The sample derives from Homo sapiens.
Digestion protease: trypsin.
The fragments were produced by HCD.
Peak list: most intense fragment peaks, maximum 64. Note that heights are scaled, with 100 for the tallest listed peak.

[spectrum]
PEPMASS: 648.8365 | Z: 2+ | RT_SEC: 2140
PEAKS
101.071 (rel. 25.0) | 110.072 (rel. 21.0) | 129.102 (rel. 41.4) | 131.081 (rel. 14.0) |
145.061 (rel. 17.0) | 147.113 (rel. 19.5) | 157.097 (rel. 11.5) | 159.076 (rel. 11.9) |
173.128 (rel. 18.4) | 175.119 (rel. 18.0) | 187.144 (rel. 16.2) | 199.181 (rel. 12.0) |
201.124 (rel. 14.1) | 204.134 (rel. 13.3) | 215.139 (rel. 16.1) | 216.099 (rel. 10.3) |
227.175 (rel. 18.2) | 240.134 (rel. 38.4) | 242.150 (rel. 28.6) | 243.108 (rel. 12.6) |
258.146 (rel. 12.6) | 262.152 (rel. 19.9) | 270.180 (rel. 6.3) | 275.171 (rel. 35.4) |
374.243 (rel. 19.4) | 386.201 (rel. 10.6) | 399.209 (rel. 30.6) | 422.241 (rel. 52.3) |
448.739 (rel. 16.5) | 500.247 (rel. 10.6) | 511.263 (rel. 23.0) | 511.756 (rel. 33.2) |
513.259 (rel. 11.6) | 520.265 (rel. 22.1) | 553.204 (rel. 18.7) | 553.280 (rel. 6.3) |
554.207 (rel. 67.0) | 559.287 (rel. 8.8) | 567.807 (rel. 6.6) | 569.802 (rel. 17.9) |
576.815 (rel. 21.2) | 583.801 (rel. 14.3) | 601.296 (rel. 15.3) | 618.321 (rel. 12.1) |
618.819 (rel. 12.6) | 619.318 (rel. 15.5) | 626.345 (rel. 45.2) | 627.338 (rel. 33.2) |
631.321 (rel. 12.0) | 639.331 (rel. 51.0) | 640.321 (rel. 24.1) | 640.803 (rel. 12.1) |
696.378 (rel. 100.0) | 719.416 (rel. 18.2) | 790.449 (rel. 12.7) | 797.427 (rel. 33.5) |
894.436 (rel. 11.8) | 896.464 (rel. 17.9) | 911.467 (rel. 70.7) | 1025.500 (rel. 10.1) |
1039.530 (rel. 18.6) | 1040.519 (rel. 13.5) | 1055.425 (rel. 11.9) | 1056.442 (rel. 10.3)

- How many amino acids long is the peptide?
  Residues: 11.

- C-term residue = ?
  Arginine, symbol R.

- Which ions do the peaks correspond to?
  y1 +R at 175.119 | y2 +S at 262.152 | y3 +H at 399.209 | y6 +PSL at 696.378 | y7 +T at 797.427 | y8 +N at 911.467 | y9 +Q at 1039.530 | y9++ at 520.265 | y10++ +L at 576.815 | b1 +[+43.0058]-T at 145.061 | b2 +L at 258.146 | b3 +Q at 386.201 | b4 +N at 500.247 | b5 +T at 601.296 | y8-NH3 at 894.436 | y9-H2O++ at 511.263 | y9-NH3++ at 511.756 | y10-H2O++ at 567.807 | b2-H2O at 240.134 | parent-NH3++ at 640.321 | imm Q at 101.071 | imm H at 110.072

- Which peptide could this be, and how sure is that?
  [+43.0058]-TLQNTPSLHSR
ID confidence: high
Runners-up: n/a

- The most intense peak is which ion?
  The ion y6 accounts for m/z 696.378: the last 6 residues (PSLHSR), charge 1+.

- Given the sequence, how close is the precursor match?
  theoretical_mz=648.8364; error=+0.2 ppm.